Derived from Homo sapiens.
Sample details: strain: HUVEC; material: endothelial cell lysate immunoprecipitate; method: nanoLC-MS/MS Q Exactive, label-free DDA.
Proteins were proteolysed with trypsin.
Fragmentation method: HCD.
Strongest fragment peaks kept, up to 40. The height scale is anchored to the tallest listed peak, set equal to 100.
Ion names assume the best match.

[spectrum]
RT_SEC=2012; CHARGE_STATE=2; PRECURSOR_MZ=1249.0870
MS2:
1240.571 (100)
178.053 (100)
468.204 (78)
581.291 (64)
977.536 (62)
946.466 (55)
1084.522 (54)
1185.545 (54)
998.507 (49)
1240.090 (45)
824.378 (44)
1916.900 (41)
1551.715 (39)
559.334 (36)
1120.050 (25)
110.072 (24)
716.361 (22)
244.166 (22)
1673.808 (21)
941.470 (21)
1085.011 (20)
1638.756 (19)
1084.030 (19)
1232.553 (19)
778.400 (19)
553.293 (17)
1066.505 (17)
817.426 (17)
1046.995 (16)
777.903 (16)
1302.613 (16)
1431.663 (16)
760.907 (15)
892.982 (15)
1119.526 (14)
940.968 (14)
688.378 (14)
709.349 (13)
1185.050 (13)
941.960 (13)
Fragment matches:
y5	559.334
y6	688.378
y7	817.426
y8	946.466
y12	1431.663
y14	1673.808
y16	1916.900
y18++	1084.030
y19++	1119.526
b4	468.204
b5	581.291
b6	709.349
b7	824.378
b9	1066.505
b13	1551.715
a5	553.293
p-H2O++	1240.090
p-NH3++	1240.571
H immonium	110.072
Candidate sequences:
#1 MQAHIQDLEEQLDEEEGARQK (near certain, 99%)
Modified residues: none
Calculated monoisotopic mass: 2496.1551 Da
Matched intensity: 53%
Backbone bonds with an ion: 11 of 20
From protein: Myosin-10 (MYH10, P35580)
Location: 948-968
Protein's organism: Homo sapiens
Measured neutral mass: 2496.159 Da
Order not fixed by the main ion series: M1-Q2, L8-E9, E10-D13, G17-K21